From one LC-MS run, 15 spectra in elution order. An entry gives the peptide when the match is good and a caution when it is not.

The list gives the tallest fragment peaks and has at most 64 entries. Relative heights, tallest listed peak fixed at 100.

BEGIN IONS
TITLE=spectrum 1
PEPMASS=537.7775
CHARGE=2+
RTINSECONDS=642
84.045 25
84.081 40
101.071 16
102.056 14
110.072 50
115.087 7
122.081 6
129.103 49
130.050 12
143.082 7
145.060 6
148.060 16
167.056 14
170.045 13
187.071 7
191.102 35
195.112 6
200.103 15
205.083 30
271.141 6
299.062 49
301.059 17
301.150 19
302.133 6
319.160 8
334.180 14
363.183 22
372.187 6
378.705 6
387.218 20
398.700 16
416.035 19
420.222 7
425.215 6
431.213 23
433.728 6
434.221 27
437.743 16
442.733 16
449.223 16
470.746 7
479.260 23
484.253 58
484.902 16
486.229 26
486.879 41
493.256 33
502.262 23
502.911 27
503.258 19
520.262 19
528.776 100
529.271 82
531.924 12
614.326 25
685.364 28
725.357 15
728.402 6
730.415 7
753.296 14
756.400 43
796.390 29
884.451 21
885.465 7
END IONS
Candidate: REAEKAAQTA [90%]
Formula: C43H75N15O17
Bonds covered: 6 of 9
Species: Homo sapiens
Observed mass: 1073.540 Da
Fragment matches: 84.045: immonium E-H2O; 84.081: immonium K-NH3; 101.071: immonium Q; 102.056: immonium E; 115.087: AA-CO internal; 143.082: AA internal; 191.102: y2; 200.103: AQ internal; 271.141: AAQ internal; 301.150: y3-H2O; 302.133: y3-NH3; 319.160: y3; 334.180: b6-H2O^2; 372.187: y4-H2O; 378.705: b7^2; 433.728: b8-H2O^2; 434.221: b8-NH3^2; 442.733: b8^2; 484.253: b9-H2O^2; 486.229: b4; 493.256: b9^2; 528.776: precursor-H2O^2; 529.271: precursor-NH3^2; 614.326: b5; 685.364: b6; 728.402: a7; 756.400: b7; 884.451: b8

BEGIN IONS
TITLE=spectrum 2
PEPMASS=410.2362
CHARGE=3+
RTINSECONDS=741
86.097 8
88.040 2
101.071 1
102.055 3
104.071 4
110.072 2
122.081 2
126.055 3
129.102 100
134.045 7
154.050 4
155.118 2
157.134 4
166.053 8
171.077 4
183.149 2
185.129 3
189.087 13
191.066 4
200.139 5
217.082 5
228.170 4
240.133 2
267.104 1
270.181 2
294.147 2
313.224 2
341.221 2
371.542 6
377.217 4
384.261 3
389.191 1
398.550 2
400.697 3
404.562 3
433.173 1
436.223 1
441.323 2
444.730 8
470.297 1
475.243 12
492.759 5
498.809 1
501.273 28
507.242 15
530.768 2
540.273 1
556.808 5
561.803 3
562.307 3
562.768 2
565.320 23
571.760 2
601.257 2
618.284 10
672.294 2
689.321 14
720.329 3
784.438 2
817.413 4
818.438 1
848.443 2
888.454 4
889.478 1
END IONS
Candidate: VKLAKAGKNQGD [90%]
Formula: C52H93N17O17
Bonds covered: 8 of 11
Species: Homo sapiens
Observed mass: 1227.687 Da
Fragment matches: 86.097: immonium L/I; 88.040: immonium D; 101.071: immonium Q; 134.045: y1; 191.066: y2; 228.170: b2; 313.224: KLA internal; 377.217: y11^3; 384.261: LAKA internal; 400.697: y8-NH3^2; 404.562: precursor-NH3^3; 444.730: y9^2; 492.759: y10-NH3^2; 501.273: y10^2; 556.808: y11-NH3^2; 565.320: y11^2; 601.257: y6-NH3; 618.284: y6; 672.294: y7-NH3; 689.321: y7; 817.413: y8; 888.454: y9

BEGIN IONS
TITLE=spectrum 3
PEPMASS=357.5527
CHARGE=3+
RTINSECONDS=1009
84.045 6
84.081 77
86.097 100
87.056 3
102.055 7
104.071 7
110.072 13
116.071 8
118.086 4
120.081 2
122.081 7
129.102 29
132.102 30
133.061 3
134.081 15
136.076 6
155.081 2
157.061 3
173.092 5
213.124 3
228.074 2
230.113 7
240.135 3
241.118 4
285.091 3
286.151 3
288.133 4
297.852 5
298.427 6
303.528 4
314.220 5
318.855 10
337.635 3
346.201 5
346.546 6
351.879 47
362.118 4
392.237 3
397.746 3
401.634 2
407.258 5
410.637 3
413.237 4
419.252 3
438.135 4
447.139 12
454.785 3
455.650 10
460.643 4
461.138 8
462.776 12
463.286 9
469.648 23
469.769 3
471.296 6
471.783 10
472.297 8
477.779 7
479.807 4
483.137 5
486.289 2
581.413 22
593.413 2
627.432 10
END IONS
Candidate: KEWPKRKV [95%]
Formula: C50H83N15O11
Bonds covered: 5 of 7
Species: Homo sapiens
Observed mass: 1069.636 Da
Fragment matches: 84.045: immonium E-H2O; 84.081: immonium K-NH3; 102.055: immonium E; 118.086: y1; 240.135: b2-H2O; 241.118: b2-NH3; 314.220: y5^2; 351.879: precursor-NH3^3; 407.258: y6^2; 413.237: b6^2; 462.776: y7-H2O^2; 471.783: y7^2; 627.432: y5

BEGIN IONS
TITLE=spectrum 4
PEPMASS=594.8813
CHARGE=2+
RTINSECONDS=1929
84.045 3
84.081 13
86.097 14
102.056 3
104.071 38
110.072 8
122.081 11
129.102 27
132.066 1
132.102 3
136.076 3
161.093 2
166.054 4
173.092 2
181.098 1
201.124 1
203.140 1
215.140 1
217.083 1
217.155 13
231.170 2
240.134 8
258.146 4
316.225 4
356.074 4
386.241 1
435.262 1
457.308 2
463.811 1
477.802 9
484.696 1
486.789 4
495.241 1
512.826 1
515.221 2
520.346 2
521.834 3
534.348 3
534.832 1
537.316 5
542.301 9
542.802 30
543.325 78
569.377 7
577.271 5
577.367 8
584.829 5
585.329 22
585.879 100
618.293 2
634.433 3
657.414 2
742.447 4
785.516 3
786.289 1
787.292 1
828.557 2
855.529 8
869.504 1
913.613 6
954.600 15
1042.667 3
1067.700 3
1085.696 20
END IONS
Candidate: no confident match
Observed mass: 1187.748 Da

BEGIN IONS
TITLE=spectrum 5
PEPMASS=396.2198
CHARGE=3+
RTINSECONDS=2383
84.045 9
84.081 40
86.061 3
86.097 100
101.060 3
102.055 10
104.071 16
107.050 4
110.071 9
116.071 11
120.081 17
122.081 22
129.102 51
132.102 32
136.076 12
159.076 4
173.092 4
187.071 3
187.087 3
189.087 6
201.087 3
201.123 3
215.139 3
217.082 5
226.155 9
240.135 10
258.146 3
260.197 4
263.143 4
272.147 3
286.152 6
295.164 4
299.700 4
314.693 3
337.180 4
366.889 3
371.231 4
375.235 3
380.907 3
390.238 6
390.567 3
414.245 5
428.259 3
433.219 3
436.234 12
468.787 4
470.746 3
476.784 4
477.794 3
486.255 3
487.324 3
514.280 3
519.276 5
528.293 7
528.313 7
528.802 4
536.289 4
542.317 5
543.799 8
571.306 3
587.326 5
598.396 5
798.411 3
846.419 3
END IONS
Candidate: not identified
Observed mass: 1185.638 Da

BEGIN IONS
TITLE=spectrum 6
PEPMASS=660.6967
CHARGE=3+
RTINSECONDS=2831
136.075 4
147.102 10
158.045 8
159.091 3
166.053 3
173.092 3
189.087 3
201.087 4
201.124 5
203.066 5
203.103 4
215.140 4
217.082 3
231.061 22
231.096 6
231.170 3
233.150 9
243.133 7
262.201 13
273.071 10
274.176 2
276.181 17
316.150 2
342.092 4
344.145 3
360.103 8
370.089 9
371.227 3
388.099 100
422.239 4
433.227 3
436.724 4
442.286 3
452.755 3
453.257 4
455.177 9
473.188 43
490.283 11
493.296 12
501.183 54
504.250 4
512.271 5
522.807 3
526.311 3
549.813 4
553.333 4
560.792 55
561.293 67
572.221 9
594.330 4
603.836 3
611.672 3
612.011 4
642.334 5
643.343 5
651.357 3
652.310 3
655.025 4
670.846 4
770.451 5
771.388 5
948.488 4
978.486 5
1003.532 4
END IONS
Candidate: unassigned
Observed mass: 1979.068 Da

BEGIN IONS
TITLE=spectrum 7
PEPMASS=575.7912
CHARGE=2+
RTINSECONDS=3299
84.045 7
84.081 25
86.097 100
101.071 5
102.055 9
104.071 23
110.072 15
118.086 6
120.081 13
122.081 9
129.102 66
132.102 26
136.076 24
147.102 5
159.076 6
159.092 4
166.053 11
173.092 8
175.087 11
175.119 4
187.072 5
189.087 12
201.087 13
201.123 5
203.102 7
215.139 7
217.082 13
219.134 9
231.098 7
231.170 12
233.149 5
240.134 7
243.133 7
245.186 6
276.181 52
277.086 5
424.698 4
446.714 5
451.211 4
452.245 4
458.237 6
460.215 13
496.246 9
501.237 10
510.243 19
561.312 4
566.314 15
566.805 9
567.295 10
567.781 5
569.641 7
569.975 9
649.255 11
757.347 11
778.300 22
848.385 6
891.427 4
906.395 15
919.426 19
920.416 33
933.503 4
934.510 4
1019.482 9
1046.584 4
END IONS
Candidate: not identified
Observed mass: 1149.568 Da

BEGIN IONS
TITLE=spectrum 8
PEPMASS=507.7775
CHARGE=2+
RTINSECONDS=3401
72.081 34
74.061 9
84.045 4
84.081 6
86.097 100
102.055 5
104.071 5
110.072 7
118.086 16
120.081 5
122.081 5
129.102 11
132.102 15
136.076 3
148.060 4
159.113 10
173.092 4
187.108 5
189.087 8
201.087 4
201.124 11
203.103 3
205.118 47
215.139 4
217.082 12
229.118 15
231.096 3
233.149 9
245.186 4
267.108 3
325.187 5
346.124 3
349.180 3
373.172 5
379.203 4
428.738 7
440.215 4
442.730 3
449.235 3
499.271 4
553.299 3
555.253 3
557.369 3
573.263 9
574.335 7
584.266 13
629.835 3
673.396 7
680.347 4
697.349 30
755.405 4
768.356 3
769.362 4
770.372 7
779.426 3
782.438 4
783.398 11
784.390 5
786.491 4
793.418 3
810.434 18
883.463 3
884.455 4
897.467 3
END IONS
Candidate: KEDPNLISV [80%]
Observed mass: 1013.540 Da
Fragment matches: 72.081: immonium V; 84.045: immonium E-H2O; 84.081: immonium K-NH3; 86.097: immonium L/I; 102.055: immonium E; 118.086: y1; 187.108: y2-H2O; 201.124: IS internal; 205.118: y2; 325.187: PNL internal; 349.180: b6^2; 373.172: b3; 440.215: DPNL internal; 449.235: b8^2; 584.266: b5; 697.349: b6; 782.438: a7; 810.434: b7; 897.467: b8

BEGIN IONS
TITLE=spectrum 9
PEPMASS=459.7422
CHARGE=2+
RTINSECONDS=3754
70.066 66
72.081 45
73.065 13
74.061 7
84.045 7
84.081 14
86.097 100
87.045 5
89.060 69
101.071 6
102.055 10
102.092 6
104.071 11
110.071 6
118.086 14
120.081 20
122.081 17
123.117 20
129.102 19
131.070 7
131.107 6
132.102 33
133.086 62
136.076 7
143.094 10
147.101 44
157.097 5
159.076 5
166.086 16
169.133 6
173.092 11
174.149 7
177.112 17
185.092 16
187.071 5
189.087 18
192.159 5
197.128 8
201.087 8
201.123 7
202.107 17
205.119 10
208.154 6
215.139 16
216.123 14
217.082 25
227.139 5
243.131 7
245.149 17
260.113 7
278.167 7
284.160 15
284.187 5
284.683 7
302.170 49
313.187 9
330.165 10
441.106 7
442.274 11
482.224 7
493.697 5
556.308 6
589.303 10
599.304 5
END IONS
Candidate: SELSTVPSV [75%]
Observed mass: 917.470 Da
Fragment matches: 70.066: immonium P; 72.081: immonium V; 74.061: immonium T; 84.045: immonium E-H2O; 86.097: immonium L/I; 102.055: immonium E; 118.086: y1; 189.087: a2; 205.119: y2; 217.082: b2; 284.160: y3-H2O; 302.170: y3; 330.165: b3; 599.304: b6-H2O

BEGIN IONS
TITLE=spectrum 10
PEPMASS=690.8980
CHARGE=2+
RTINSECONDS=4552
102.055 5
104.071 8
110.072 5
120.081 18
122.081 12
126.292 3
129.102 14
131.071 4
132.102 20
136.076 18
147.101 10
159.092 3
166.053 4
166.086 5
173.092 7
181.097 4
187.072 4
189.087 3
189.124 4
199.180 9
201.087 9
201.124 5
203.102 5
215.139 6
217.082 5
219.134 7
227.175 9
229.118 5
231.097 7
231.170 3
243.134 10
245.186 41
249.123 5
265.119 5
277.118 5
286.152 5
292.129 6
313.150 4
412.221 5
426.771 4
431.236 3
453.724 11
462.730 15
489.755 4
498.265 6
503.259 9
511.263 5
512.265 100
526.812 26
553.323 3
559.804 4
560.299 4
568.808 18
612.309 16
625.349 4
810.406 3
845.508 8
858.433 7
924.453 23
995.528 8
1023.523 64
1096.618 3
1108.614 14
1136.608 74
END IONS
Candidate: REPQTPTNVIIL [98%]
Formula: C61H105N17O19
Bonds covered: 8 of 11
Species: Homo sapiens
Observed mass: 1379.781 Da
Fragment matches: 102.055: immonium E; 132.102: y1; 227.175: y2-H2O; 245.186: y2; 286.152: b2; 313.150: PTN internal; 412.221: PTNV internal; 453.724: b8-H2O^2; 462.730: b8^2; 503.259: b9-H2O^2; 511.263: b4; 512.265: b9^2; 559.804: b10-H2O^2; 560.299: b10-NH3^2; 568.808: b10^2; 612.309: b5; 625.349: b11^2; 810.406: b7; 924.453: b8; 995.528: a9; 1023.523: b9; 1108.614: a10; 1136.608: b10

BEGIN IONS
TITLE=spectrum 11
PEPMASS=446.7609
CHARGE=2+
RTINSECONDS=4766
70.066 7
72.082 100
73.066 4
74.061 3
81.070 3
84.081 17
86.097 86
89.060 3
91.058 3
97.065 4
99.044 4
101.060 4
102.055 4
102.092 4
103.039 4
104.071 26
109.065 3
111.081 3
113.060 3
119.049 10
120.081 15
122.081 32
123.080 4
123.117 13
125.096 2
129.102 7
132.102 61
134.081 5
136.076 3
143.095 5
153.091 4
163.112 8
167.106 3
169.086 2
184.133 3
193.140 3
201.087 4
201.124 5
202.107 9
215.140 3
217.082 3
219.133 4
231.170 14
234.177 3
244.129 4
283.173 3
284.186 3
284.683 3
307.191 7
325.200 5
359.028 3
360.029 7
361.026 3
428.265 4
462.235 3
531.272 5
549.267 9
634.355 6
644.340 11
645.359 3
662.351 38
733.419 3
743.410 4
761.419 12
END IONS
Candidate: KDFASIVL [85%]
Formula: C42H69N9O12
Bonds covered: 5 of 7
Observed mass: 891.507 Da
Fragment matches: 72.082: immonium V; 84.081: immonium K-NH3; 86.097: immonium L/I; 120.081: immonium F; 132.102: y1; 201.124: SI internal; 231.170: y2; 244.129: b2; 462.235: b4; 549.267: b5; 634.355: a6; 644.340: b6-H2O; 662.351: b6; 733.419: a7; 743.410: b7-H2O; 761.419: b7

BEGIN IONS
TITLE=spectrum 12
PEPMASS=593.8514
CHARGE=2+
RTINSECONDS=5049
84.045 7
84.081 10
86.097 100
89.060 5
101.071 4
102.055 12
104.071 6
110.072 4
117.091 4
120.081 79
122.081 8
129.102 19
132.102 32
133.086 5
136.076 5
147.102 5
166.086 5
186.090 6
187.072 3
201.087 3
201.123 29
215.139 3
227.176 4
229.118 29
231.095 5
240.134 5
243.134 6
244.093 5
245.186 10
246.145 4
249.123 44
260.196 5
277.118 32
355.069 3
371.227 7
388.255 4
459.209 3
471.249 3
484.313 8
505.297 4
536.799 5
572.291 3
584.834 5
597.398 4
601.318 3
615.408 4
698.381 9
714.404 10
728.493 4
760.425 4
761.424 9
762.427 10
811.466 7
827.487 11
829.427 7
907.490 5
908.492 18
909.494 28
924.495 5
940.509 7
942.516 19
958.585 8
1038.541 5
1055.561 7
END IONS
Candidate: VETEIKELIL [95%]
Formula: C54H95N11O18
Bonds covered: 6 of 9
Species: Homo sapiens
Observed mass: 1185.688 Da
Fragment matches: 84.045: immonium E-H2O; 84.081: immonium K-NH3; 86.097: immonium L/I; 102.055: immonium E; 132.102: y1; 201.123: a2; 227.176: y2-H2O; 229.118: b2; 245.186: y2; 371.227: EIK internal; 459.209: b4; 484.313: IKEL internal; 572.291: b5; 597.398: y5-H2O; 615.408: y5; 728.493: y6; 829.427: b7; 942.516: b8; 958.585: y8

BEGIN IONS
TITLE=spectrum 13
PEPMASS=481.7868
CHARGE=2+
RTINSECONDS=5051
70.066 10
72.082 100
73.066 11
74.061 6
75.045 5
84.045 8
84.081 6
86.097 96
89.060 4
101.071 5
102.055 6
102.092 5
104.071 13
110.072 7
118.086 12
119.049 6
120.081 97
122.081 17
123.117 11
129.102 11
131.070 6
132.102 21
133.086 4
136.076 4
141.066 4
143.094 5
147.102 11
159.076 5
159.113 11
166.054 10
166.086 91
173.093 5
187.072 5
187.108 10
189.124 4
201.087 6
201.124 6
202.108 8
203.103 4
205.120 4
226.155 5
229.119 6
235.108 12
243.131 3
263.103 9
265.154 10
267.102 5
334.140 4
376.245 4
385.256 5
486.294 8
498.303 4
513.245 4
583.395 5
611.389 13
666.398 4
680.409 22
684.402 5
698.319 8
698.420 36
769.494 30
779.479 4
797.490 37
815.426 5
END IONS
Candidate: IDRLISVF [85%]
Formula: C45H75N11O12
Bonds covered: 5 of 7
Species: Homo sapiens
Observed mass: 961.559 Da
Fragment matches: 72.082: immonium V; 86.097: immonium L/I; 120.081: immonium F; 159.113: SV-CO internal; 166.086: y1; 187.108: SV internal; 201.124: a2; 229.119: b2; 265.154: y2; 498.303: b4; 583.395: a5; 611.389: b5; 680.409: b6-H2O; 698.420: b6; 769.494: a7; 779.479: b7-H2O; 797.490: b7

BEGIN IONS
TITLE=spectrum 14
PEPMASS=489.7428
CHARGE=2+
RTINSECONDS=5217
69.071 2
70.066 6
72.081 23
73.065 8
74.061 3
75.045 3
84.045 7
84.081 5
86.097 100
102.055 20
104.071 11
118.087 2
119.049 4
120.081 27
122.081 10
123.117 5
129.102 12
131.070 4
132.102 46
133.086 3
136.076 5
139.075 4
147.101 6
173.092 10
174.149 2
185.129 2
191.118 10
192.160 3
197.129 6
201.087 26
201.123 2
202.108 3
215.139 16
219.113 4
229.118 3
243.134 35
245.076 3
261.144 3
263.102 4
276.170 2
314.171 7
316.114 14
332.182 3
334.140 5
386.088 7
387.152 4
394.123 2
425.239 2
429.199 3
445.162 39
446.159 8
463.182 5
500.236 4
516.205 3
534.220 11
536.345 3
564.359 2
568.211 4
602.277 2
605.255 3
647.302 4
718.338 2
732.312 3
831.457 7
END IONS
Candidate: AFDEAIAEL [90%]
Formula: C44H67N9O16
Bonds covered: 7 of 8
Observed mass: 977.471 Da
Fragment matches: 84.045: immonium E-H2O; 86.097: immonium L/I; 102.055: immonium E; 120.081: immonium F; 132.102: y1; 173.092: EA-CO internal; 185.129: AI internal; 191.118: a2; 201.087: EA internal; 219.113: b2; 243.134: y2-H2O; 245.076: DE internal; 261.144: y2; 263.102: FD internal; 314.171: y3-H2O; 316.114: DEA internal; 332.182: y3; 334.140: b3; 429.199: DEAI internal; 463.182: b4; 516.205: b5-H2O; 534.220: b5; 647.302: b6; 718.338: b7

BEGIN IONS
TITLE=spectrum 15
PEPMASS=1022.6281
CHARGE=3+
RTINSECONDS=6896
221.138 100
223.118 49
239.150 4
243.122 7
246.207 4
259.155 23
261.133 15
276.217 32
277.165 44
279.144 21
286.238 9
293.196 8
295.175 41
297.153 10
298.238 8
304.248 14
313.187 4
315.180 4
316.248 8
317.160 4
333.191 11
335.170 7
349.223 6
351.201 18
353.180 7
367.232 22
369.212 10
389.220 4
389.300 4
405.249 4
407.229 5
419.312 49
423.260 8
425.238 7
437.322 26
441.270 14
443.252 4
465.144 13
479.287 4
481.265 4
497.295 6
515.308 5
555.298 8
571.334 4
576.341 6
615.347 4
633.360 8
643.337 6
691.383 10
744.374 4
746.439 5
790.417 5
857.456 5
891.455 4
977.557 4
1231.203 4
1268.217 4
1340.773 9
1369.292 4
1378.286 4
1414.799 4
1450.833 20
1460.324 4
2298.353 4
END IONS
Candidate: unassigned
Observed mass: 3064.862 Da

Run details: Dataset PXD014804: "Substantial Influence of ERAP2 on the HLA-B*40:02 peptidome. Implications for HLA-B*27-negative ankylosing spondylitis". organism=Homo sapiens. The study asks how the aminopeptidase ERAP2 shapes the peptide repertoire presented by HLA-B*40:02, an MHC class I allele linked to ankylosing spondylitis. HLA-B*40:02-bound peptides from wild-type and CRISPR ERAP2-knockout C1R-B*40:02 transfectant cells were compared by label-free quantitative LC-MS/MS, with three independent preparations per cell line. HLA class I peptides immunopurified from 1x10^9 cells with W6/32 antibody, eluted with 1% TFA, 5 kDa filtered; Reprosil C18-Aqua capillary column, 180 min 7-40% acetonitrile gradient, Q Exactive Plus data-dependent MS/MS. Sample details: strain: HMy2.C1R transfected with HLA-B*40:02; material: B lymphoblastoid cells; extract: HLA class I-bound peptides (W6/32 immunoaffinity, acid elution). Proteolytic digestion was not part of the sample preparation. Dissociation method: HCD.